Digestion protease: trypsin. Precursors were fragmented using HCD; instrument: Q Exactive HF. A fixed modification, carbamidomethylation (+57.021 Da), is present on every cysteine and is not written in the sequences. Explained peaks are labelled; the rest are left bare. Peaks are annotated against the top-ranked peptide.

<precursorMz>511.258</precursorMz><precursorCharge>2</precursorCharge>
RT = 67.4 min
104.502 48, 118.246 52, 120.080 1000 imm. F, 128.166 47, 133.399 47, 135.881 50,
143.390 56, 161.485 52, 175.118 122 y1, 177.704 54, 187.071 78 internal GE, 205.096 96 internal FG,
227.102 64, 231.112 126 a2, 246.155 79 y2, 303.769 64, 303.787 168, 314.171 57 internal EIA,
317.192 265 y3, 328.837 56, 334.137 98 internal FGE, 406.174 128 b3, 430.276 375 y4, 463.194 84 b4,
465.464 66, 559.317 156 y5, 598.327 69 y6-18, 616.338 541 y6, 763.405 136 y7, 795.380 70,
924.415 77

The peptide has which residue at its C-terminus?
That is arginine (R).

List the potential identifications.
{"[Gln->pyro-Glu]-QFFGEIAAR": "99%"}

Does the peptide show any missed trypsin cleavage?
There are none.